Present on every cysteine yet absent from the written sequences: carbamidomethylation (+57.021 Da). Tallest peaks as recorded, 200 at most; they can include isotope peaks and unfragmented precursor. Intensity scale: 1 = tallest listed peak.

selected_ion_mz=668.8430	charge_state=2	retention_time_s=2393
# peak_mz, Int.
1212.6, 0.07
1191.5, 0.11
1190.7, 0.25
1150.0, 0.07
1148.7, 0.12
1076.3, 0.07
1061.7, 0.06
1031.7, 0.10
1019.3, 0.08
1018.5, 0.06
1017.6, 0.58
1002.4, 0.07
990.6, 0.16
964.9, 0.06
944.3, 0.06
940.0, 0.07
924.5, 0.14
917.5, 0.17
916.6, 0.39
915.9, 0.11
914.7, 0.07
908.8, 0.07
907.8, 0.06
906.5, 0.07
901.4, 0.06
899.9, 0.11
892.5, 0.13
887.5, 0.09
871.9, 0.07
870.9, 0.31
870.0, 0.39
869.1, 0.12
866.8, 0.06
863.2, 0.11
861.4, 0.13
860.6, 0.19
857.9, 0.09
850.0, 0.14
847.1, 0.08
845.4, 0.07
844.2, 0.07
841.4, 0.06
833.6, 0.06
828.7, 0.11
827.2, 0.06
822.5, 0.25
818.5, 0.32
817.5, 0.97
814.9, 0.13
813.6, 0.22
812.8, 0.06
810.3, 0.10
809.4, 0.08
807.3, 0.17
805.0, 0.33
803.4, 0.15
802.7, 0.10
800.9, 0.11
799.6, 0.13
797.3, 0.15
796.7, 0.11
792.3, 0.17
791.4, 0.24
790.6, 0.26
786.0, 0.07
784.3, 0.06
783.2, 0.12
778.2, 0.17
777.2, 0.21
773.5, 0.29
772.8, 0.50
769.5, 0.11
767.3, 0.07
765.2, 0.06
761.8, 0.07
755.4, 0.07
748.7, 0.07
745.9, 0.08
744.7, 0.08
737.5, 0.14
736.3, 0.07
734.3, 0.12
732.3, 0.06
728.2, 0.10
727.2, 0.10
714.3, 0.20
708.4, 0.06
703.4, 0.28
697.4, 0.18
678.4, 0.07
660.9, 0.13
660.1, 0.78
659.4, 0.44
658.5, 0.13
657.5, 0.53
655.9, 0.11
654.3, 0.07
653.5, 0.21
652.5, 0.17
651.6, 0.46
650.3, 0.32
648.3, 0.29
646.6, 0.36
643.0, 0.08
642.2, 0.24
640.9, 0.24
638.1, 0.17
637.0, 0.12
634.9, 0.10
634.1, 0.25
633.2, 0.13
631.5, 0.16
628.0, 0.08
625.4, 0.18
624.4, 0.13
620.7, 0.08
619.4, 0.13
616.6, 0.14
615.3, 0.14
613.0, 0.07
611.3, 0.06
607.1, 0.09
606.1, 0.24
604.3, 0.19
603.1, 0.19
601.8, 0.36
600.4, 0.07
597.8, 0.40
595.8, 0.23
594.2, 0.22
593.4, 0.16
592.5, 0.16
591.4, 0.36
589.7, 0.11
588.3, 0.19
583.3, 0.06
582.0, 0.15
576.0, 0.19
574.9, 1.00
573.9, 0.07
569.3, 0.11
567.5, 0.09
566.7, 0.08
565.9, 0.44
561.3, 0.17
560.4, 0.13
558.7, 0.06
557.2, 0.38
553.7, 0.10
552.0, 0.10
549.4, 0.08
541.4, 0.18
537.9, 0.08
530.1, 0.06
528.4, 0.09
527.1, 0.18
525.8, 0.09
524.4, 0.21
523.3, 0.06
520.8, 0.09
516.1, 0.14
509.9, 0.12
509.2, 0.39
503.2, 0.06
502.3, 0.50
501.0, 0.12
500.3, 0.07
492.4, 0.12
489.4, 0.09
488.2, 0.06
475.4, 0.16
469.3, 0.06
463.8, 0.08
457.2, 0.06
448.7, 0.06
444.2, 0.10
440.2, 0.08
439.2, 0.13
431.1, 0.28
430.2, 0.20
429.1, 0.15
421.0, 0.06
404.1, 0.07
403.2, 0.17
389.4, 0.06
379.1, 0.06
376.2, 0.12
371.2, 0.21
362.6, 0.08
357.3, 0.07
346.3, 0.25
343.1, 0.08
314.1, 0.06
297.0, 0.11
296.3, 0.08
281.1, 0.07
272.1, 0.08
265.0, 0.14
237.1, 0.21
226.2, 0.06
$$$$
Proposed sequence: GMMTVNDIEKAK
Probability: 0.99
PTMs: none
Elemental formula: C55H97N15O19S2
Calculated mass: 1335.6527 Da
Measured neutral mass: 1335.671 Da
Fragment ions: 574.9 -> y10++; 817.5 -> y7; 660.1 -> prec-H2O++; 1017.6 -> y9; 502.3 -> b5-H2O; 509.2 -> y9++; 916.6 -> y8; 818.5 -> y7 M+1; 703.4 -> y6; 346.3 -> y3; 1190.7 -> b11; 588.3 -> y5; 917.5 -> y8 M+1; 403.2 -> b4-H2O; 475.4 -> y4; 1148.7 -> y10; 845.4 -> b8-NH3; 1018.5 -> y9 M+1; 732.3 -> b7-NH3; 503.2 -> b5-H2O M+1

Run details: Conditions of this sample: organism: Azotobacter chroococcum; strain: NCIMB 8003; material: cells. The proteins underwent trypsin digestion. Spectra were acquired by CID fragmentation; the instrument was Orbitrap Fusion. Low-resolution MS/MS; allow 0.5 m/z on fragment masses.